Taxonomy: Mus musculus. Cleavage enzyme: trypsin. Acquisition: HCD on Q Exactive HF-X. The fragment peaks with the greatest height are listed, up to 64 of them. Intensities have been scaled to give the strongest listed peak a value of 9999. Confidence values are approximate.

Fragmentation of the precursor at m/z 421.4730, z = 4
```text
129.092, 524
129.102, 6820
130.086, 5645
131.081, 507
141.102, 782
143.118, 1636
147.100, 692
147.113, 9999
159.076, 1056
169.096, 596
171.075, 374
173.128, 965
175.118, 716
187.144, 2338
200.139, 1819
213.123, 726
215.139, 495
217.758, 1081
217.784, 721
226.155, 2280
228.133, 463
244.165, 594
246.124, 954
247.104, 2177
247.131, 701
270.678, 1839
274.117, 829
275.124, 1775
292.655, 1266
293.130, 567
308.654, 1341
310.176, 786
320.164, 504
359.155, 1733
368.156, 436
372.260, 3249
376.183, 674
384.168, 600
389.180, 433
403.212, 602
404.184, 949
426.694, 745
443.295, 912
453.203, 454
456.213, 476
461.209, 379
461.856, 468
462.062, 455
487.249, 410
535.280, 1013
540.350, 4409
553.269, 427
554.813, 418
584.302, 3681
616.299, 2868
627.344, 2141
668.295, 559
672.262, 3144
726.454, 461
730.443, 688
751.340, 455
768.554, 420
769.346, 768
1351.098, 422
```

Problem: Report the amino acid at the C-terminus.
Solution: Lysine (K)

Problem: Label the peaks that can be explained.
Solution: 147.11 (y1), 372.26 (y3), 443.30 (y4), 540.35 (y5), 270.68 (y5++), 726.45 (y7), 553.27 (b5), 668.30 (b6), 769.35 (b7), 129.10 (y1-H2O), 130.09 (y1-NH3), 751.34 (b7-H2O), 426.69 (b8-H2O++)

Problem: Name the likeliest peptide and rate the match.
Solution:
  SQHTVDTTSSVPAPKK - high, 99%

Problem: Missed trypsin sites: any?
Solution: Yes; the enzyme missed 1, after K15.

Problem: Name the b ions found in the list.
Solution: b5, b6 and b7.

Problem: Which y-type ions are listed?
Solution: y1, y3, y4, y5 and y7.

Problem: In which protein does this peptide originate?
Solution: Ubiquitin-associated protein 2 (Ubap2, Q91VX2), residues 652 to 667.